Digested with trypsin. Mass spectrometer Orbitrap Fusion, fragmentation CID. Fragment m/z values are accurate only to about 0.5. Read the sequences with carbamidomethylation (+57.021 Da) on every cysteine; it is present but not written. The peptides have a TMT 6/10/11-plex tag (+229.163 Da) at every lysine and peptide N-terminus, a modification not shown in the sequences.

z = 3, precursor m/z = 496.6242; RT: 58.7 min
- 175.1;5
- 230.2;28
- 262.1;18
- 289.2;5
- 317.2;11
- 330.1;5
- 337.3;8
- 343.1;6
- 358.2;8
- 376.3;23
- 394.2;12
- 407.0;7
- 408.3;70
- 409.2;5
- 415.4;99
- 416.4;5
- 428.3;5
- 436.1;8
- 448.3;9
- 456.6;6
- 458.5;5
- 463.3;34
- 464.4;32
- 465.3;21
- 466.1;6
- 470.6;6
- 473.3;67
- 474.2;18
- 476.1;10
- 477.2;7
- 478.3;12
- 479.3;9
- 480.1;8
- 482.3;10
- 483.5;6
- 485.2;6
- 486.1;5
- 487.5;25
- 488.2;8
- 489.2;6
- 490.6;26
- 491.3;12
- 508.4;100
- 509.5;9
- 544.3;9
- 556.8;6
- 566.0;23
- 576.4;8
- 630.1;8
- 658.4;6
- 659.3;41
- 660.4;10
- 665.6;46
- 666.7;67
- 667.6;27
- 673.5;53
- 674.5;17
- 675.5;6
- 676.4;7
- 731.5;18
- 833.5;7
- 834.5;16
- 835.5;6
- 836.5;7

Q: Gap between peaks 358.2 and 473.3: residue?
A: gap=115.1; residue=aspartate (D); residue mass=115.0

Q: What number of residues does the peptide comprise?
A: Residue count: 9.

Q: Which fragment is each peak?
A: 376.3 y1, 463.3 y2, 576.4 y3, 673.5 y4, 337.3 y4^2, 415.4 y5^2, 508.4 y7^2, 566.0 y8^2, 358.2 b1, 473.3 b2, 544.3 b3, 659.3 b4, 408.3 b5^2, 490.6 p-18^3, 474.2 b2 13C, 660.4 b4 13C, 674.5 y4 13C

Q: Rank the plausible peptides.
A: QDADRPLSK (0.99)

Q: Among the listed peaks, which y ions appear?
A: y1, y2, y3, y4, y5, y7 and y8.

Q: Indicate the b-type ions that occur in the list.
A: b1, b2, b3, b4 and b5.

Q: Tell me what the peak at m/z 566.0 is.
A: The ion at m/z 566.0 is y8^2, corresponding to the last 8 residues (DADRPLSK), charge 2+.

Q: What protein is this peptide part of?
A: Centrosomal protein of 170 kDa (CEP170, Q5SW79), residues 692 to 700.